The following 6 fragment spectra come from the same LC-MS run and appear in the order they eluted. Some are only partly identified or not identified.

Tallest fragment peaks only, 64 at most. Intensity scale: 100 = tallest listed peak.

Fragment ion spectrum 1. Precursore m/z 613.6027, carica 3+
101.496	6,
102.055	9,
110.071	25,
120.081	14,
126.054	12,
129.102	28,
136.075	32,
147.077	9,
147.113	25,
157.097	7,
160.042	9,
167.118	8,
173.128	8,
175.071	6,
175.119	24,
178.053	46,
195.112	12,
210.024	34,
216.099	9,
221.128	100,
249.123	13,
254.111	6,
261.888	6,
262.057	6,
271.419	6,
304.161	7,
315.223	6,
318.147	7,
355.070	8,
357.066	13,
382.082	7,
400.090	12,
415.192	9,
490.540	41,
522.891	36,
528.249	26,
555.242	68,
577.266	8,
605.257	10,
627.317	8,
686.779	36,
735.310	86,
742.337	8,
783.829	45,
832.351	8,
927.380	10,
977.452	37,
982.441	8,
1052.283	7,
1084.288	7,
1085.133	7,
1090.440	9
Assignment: SSPPPPSDEDSDVSHER via the M+1 peak
Confidence: almost certain
Interpreted peaks: 102.055: immonium E, 110.071: immonium H, 147.077: a2, 175.071: b2, 175.119: y1, 254.111: b3-H2O, 304.161: y2, 415.192: y7^2, 522.891: y14^3, 528.249: y4, 555.242: y15^3, 627.317: y5, 686.779: y12^2, 735.310: y13^2, 742.337: y6, 783.829: y14^2, 832.351: b16^2, 927.380: y8-NH3

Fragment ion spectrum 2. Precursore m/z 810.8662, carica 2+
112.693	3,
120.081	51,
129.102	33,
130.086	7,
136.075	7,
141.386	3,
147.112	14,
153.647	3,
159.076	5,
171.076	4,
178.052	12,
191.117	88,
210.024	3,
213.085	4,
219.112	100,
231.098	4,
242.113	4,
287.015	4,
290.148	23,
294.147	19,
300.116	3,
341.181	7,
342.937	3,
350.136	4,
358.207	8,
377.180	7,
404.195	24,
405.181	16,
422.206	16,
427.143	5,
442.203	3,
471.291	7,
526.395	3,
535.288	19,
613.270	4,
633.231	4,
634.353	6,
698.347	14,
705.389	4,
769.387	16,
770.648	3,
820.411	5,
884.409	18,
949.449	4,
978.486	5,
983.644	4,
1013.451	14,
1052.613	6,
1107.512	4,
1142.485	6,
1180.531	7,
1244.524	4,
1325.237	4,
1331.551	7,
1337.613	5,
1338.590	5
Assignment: AFASTEEDAYIQM[+15.9949]K via the M+1 peak
Confidence: almost certain
Interpreted peaks: 120.081: immonium F, 129.102: y1-H2O, 130.086: y1-NH3, 136.075: immonium Y, 147.112: y1, 159.076: AS internal, 191.117: a2, 213.085: TE-H2O internal, 219.112: b2, 231.098: TE internal, 290.148: b3, 294.147: y2, 358.207: y3-CH4SO, 377.180: b4, 404.195: y3-H2O, 405.181: y3-NH3, 422.206: y3, 471.291: y4-CH4SO, 535.288: y4, 613.270: y10-H2O^2, 634.353: y5-CH4SO, 698.347: y5, 705.389: y6-CH4SO, 769.387: y6, 820.411: y7-CH4SO, 884.409: y7, 1013.451: y8, 1142.485: y9, 1337.613: y12-CH4SO

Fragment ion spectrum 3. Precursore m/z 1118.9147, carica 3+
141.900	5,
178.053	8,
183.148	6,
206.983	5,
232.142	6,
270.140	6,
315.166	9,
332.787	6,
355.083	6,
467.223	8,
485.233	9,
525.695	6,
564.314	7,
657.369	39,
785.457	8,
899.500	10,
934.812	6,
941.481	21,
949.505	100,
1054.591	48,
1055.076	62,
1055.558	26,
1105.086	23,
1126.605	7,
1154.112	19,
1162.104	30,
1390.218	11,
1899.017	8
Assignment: TSVGASANDNINTPIPSSSSNLVNLNKPTQVGR via the M+2 peak
Confidence: highly likely
Interpreted peaks: 232.142: y2, 270.140: b3-H2O, 315.166: SNL internal, 485.233: b6-H2O, 657.369: y6, 785.457: y7, 899.500: y8, 949.505: y18^2, 1054.591: y20^2, 1105.086: y21^2, 1162.104: y22^2, 1390.218: y26^2

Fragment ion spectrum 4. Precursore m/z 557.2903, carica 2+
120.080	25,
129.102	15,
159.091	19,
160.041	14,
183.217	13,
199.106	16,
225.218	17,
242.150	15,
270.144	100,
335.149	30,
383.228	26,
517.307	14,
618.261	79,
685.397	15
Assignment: [+27.9949]-IGAIIPADC[+57.0215]R
Confidence: highly likely
Interpreted peaks: 199.106: b2, 242.150: a3, 270.144: b3, 335.149: y2, 383.228: b4, 618.261: y5

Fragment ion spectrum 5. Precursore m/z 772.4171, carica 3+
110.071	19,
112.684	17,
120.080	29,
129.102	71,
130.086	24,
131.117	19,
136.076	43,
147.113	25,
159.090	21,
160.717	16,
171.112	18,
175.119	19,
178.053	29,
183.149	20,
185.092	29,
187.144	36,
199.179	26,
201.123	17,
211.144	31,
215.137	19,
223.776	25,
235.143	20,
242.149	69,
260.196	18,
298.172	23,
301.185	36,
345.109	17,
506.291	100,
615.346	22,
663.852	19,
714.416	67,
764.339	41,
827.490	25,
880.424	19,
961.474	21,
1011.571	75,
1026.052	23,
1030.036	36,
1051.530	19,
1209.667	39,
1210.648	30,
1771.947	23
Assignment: IQPLSYSTDVPTPSIVSLNPGK via the M+2 peak
Confidence: highly likely
Interpreted peaks: 129.102: y1-H2O, 130.086: y1-NH3, 136.076: immonium Y, 147.113: y1, 183.149: PL-CO internal, 185.092: PS internal, 201.123: LS internal, 211.144: PL internal, 242.149: b2, 298.172: PLS internal, 301.185: y3, 506.291: y10^2, 615.346: y6, 714.416: y7, 827.490: y8, 1011.571: y10, 1209.667: y12

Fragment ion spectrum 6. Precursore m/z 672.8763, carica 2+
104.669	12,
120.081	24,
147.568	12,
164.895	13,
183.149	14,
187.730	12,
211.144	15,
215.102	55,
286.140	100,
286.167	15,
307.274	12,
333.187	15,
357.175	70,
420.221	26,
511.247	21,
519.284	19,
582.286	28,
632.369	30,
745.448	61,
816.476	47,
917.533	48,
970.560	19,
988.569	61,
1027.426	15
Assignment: [+27.9949]-SVAAATALLVSASR
Confidence: more likely than not
Alternatives: S[+27.9949]VAAATALLVSASR, less likely
Same sequence; the site is what is uncertain.
Interpreted peaks (top candidate): 215.102: b2, 286.140: b3, 333.187: y3, 357.175: b4, 420.221: y4, 511.247: b6-H2O, 519.284: y5, 582.286: b7-H2O, 632.369: y6, 745.448: y7, 816.476: y8, 917.533: y9, 970.560: y10-H2O, 988.569: y10

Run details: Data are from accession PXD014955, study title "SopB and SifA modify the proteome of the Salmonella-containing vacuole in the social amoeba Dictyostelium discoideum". Species listed for the study: Dictyostelium discoideum and Salmonella enterica subsp. enterica serovar Typhimurium str. 14028S. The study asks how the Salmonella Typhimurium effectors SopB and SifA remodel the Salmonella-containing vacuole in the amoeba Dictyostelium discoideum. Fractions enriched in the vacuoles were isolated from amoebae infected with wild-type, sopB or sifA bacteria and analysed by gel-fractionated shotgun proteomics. Sample details: fraction: gel slice 1. enzyme=trypsin. Which instrument and fragmentation? Q Exactive and HCD.